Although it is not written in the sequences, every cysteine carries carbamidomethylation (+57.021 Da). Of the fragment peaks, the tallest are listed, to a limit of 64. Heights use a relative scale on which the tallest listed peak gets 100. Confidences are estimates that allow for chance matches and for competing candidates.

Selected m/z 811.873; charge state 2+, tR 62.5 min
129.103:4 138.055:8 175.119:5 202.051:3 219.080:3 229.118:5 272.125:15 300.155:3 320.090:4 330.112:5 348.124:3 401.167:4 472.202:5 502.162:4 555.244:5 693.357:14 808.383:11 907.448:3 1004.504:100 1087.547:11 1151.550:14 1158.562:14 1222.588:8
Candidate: GDVEAM(+15.99)PVDEEFLR 0.99
Modifications: oxidation on M6
Molecular formula: C69H107N17O26S
Theoretical neutral mass: 1621.7294 Da
Intensity explained: 86%
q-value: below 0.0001
Stretches of unproven order: G1-V3, E10-L13
Assignments:
- y8, 1004.504
- b3, 272.125
- y9, 1151.550
- y5, 693.357
- y6, 808.383
- y9-CH4SO, 1087.547
- y10, 1222.588
- EAM(+15.99)-H2O internal, 330.112
- b5, 472.202
- y1, 175.119
- VE internal, 229.118
- b6-CH4SO, 555.244
- b4, 401.167
- y7, 907.448
- AM(+15.99) internal, 219.080
- VEA internal, 300.155
- EAM(+15.99) internal, 348.124

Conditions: Source organism: Microbacterium sp. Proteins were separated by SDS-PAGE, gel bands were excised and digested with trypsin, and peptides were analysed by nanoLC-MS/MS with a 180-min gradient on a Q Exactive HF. The enzyme used for digestion was trypsin. Acquisition was done on Q Exactive HF.